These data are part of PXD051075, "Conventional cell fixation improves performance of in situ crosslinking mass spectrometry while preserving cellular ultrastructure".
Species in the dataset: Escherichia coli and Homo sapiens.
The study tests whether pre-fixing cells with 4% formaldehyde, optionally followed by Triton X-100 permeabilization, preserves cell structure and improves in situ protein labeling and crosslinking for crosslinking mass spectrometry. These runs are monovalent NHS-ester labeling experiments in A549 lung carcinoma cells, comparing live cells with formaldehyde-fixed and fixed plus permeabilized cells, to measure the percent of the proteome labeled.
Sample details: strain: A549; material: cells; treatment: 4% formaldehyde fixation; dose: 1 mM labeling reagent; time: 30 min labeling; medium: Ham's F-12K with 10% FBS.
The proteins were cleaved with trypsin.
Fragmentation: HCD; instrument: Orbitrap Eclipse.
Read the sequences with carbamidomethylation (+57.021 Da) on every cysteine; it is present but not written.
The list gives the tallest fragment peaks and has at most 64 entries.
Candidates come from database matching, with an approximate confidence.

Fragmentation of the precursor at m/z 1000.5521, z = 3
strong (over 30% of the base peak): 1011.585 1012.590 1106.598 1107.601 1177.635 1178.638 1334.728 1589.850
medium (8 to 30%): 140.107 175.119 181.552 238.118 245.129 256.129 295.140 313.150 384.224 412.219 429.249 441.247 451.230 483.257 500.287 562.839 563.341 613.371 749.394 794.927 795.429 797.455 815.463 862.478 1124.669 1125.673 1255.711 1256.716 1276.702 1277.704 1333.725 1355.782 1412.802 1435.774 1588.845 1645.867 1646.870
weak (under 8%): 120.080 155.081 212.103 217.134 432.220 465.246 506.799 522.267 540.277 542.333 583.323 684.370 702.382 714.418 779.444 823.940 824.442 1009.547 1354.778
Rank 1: LPFK[Propionyl]ATTPVIMVGPGTGVAPFIGFIQER
Confidence: 80%
Peak labels: 120.080 (imm. F); 175.119 (y1); 212.103 (int GPG); 238.118 (int PGT-H2O); 256.129 (int PGT); 313.150 (int GPGT); 412.219 (int PGTGV); 429.249 (int PFK[Propionyl]); 432.220 (y3); 465.246 (int FIGF); 483.257 (int PGTGVA); 500.287 (int PFK[Propionyl]A); 542.333 (b4); 562.839 (b10^2+); 613.371 (b5); 702.382 (int PFK[Propionyl]ATT); 714.418 (b6); 749.394 (y6); 794.927 (y15^2+); 797.455 (b7-H2O); 815.463 (b7); 862.478 (y7); 1009.547 (y8); 1011.585 (b9); 1012.590 (b9 isotope); 1106.598 (y9); 1107.601 (y9 isotope); 1124.669 (b10); 1125.673 (b10 isotope); 1177.635 (y10); 1178.638 (y10 isotope); 1255.711 (b11); 1256.716 (b11 isotope); 1276.702 (y11); 1277.704 (y11 isotope); 1333.725 (y12); 1334.728 (y12 isotope); 1354.778 (b12); 1588.845 (y15); 1645.867 (y16); 1646.870 (y16 isotope)